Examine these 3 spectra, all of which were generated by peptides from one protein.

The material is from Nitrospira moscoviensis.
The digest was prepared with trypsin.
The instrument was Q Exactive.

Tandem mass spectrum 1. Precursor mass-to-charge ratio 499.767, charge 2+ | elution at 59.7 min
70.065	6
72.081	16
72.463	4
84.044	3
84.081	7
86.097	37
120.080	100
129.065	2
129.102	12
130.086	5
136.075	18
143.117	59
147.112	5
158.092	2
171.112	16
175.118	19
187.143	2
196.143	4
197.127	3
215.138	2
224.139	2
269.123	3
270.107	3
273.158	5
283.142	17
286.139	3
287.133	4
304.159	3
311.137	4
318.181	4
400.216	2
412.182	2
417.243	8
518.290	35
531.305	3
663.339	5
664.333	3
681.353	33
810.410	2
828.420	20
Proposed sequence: GLFYTLER [near certain, 99%]
What each peak is: 84.044 -> imm(E-H2O) | 86.097 -> imm(L/I) | 120.080 -> imm(F) | 136.075 -> imm(Y) | 143.117 -> a2 | 158.092 -> y1-NH3 | 171.112 -> b2 | 175.118 -> y1 | 187.143 -> int(TL-CO) | 197.127 -> int(TL-H2O) | 215.138 -> int(TL) | 283.142 -> int(FY-CO) | 287.133 -> y2-NH3 | 304.159 -> y2 | 311.137 -> int(FY) | 318.181 -> b3 | 400.216 -> y3-NH3 | 412.182 -> int(FYT) | 417.243 -> y3 | 518.290 -> y4 | 663.339 -> y5-H2O | 681.353 -> y5 | 810.410 -> y6-H2O | 828.420 -> y6

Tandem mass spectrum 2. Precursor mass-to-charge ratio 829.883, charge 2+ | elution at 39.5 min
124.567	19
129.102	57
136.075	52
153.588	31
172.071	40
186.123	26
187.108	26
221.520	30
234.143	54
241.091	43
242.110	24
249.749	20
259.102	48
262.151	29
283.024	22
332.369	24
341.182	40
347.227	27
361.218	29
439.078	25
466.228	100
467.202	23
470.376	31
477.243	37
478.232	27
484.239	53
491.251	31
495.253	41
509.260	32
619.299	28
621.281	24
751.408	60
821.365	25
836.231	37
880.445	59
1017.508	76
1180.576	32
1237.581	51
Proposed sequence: GNSYGYHENYLVSR [very likely, 90%]
What each peak is: 136.075 -> imm(Y) | 172.071 -> b2 | 187.108 -> int(VS) | 241.091 -> b3-H2O | 259.102 -> b3 | 262.151 -> y2 | 361.218 -> y3 | 509.260 -> y8++ | 619.299 -> y10++ | 751.408 -> y6 | 821.365 -> precursor-NH3++ | 880.445 -> y7 | 1017.508 -> y8 | 1180.576 -> y9 | 1237.581 -> y10

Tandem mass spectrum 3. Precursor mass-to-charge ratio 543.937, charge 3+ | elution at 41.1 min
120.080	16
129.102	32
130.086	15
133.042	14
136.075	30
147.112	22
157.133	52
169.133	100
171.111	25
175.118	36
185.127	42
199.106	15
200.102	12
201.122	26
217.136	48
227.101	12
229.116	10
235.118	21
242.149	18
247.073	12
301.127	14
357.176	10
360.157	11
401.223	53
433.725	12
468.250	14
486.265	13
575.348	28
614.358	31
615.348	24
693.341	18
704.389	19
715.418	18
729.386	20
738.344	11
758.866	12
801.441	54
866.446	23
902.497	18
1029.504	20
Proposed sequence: LMDLQYHDVRPDK [near certain, 99%]
What each peak is: 129.102 -> y1-H2O | 130.086 -> y1-NH3 | 136.075 -> imm(Y) | 147.112 -> y1 | 217.136 -> a2 | 357.176 -> int(DLQ) | 360.157 -> b3 | 433.725 -> y7++ | 614.358 -> y5 | 693.341 -> y11++ | 729.386 -> y6 | 758.866 -> y12++ | 866.446 -> y7 | 1029.504 -> y8

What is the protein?
Pup deamidase/depupylase (dop, A0A0K2GGI6).

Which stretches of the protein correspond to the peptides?
GNSYGYHENYLVSR (152-165), LMDLQYHDVRPDK (388-400), GLFYTLER (401-408).

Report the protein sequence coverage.
35/500 residues (7%).